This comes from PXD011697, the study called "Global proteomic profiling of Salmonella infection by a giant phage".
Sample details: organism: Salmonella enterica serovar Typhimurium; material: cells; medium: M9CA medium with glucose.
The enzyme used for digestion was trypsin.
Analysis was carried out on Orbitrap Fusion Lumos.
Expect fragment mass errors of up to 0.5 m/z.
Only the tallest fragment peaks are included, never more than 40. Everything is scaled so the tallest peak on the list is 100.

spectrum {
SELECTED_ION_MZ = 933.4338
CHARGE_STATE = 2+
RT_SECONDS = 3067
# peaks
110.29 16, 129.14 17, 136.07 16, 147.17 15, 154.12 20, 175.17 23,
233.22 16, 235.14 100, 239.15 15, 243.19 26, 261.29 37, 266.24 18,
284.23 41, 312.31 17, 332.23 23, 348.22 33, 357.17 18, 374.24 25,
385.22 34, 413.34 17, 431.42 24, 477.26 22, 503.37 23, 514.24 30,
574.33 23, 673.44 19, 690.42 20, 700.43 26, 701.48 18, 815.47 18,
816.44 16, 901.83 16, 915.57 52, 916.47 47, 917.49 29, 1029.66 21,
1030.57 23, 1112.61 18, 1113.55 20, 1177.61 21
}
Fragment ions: y1 147.17, y2 284.23, y3 385.22, y4 514.24, y6 700.43, y7 815.47, y8 916.47, y9 1029.66, b2 235.14, b3 348.22, b4 477.26, b6 690.42, y1-H2O 129.14, y2-H2O 266.24, b5-NH3 574.33, b6-NH3 673.44, y8 iso1 917.49
Proposed sequence: SM[Oxidation]LENVM[Oxidation]LTDSVETHK
Match confidence: confident
Other candidates: nothing close
Mods: oxidation on M2 and oxidation on M7; Chemical formula: C76H128N20O30S2; Calculated monoisotopic mass: 1864.8547 Da; Mass error: -0.9 ppm; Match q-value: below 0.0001; Precursor neutral mass: 1864.853 Da; Residues the ladder does not order: S1-M2, N5-V6, S11-V12